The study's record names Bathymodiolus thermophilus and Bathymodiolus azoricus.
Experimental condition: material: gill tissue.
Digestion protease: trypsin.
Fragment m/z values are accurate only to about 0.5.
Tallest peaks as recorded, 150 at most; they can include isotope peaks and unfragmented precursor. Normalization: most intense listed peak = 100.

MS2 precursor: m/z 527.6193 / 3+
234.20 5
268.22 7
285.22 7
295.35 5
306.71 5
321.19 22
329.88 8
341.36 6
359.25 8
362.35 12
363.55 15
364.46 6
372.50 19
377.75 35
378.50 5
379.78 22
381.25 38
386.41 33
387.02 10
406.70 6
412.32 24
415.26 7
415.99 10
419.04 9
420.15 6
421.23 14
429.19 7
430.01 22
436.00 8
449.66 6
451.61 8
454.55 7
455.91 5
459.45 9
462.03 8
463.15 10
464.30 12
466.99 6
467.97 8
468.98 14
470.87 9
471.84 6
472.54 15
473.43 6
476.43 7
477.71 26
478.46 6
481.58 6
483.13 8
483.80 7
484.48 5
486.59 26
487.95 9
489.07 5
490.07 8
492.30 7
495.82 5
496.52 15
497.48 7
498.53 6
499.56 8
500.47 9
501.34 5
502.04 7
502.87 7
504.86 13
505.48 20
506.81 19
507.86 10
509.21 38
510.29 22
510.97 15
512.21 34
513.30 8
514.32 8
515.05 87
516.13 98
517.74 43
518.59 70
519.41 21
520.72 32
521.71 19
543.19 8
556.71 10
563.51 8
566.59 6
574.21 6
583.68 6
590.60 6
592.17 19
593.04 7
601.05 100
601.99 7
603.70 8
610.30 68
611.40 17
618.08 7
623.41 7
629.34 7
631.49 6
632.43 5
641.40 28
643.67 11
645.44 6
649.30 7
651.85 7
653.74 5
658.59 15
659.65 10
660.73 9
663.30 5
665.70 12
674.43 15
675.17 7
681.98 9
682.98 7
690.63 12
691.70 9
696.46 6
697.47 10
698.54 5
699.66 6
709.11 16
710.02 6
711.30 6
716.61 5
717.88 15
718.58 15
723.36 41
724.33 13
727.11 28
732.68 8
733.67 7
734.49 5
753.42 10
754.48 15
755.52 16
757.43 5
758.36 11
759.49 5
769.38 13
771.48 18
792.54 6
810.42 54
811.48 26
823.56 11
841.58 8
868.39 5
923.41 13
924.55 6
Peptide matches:
1. KRFPELSLNDFSK (confidence 0.99)
Backbone bonds with an ion: 8 of 12 | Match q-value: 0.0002
Assigned peaks: y2 +SK = 234.20, y3 +F = 381.25, y5 +ND = 610.30, y6 +L = 723.36, y6++ = 362.35, y7 +S = 810.42, y8 +L = 923.41, y12++ = 727.11, b2 +KR = 285.22, b5++ +FPE = 329.88, b6 +L = 771.48, b6++ = 386.41, b7++ +S = 430.01, b8++ +L = 486.59, b10++ +ND = 601.05, b11++ +F = 674.43, b12++ or y12-H2O++ = 717.88, y5 13C = 611.40, y6 13C = 724.33, y7 13C = 811.48, y8 13C = 924.55